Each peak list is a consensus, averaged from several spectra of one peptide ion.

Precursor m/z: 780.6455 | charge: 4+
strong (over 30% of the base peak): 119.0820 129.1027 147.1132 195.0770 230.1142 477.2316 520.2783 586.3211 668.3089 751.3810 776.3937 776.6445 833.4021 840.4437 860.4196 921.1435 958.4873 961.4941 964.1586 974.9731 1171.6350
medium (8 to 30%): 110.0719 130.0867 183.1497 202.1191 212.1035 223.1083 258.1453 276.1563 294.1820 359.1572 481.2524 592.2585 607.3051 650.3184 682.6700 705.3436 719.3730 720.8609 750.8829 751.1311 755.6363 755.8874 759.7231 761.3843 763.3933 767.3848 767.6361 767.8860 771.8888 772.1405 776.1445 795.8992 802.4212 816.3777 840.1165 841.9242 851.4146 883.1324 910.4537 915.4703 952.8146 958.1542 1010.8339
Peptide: TQENEIKRPTQDLEHEPIKQLDNSEK (prob. 0.99)
Formula: C131H215N39O49
Residues the ladder does not order: T1-Q2, R8-D12, L13-E14, N23-S24
Marked peaks:
  147.1132 y1
  276.1563 y2
  477.2316 y4
  592.2585 y5
  705.3436 y6
  833.4021 y7
  961.4941 y8
  481.2524 y8++
  1171.6350 y10
  586.3211 y10++
  719.3730 y12++
  840.4437 y14++
  759.7231 y19+++
  802.4212 y20+++
  840.1165 y21+++
  883.1324 y22+++
  921.1435 y23+++
  964.1586 y24+++
  230.1142 b2
  359.1572 b3
  720.8609 b12++
  841.9242 b14++
  910.4537 b15++
  607.3051 b15+++
  974.9731 b16++
  650.3184 b16+++
  682.6700 b17+++
  129.1027 y1-H2O
  130.0867 y1-NH3
  258.1453 y2-H2O
  816.3777 y7-NH3
  212.1035 b2-H2O
  202.1191 a2
  776.1445 precursor-H2O++++
  776.3937 precursor-NH3++++
  110.0719 Imm-H
  776.6445 precursor-NH3++++ 13C

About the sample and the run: The sample under study is from Escherichia coli. Fragmentation method: HCD.